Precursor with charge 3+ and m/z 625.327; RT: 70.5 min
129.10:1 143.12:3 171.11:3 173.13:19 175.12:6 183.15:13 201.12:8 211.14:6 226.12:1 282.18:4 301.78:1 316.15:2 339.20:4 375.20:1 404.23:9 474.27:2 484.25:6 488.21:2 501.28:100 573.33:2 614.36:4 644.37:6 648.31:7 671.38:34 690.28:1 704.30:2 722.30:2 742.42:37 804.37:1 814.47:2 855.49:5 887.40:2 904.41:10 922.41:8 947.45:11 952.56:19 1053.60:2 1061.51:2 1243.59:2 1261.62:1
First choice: SLDTSM[+15.9949]GLTPLAGLPGATR [near certain, 99%]
Chemical formula: C79H136N22O28S
Calculated monoisotopic mass: 1872.9615 Da
Matched intensity: 87%
Bond coverage: 11 of 18
Organism: Sordaria macrospora
Stretches of unproven order: S1-L2, T4-L8, G16-T18
Annotated peaks: 143.12 = internal-GL-CO, 171.11 = internal-GL, 173.13 = a2, 175.12 = y1, 183.15 = internal-PL-CO, 201.12 = b2, 211.14 = internal-PL, 226.12 = internal-PGA, 282.18 = internal-PLA, 316.15 = b3, 339.20 = internal-PLAG, 404.23 = y4, 484.25 = y5-NH3, 501.28 = y5, 614.36 = y6, 671.38 = y7, 690.28 = b7-H2O, 742.42 = y8, 855.49 = y9, 904.41 = b9-H2O, 922.41 = b9, 952.56 = y10, 1053.60 = y11

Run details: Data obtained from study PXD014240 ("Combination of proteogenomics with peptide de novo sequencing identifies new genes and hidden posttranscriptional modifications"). organism=Sordaria macrospora. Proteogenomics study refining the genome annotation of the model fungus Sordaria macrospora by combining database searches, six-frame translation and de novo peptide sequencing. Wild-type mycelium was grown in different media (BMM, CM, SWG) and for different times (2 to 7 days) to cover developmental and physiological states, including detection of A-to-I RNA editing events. Sample details: strain: R19027 (wild type); genotype: wild type; genome: PRJNA391581; material: mycelium; time: 7 days; medium: BMM liquid medium; method: trypsin digestion, pH 8. Peptides were produced with trypsin as the protease.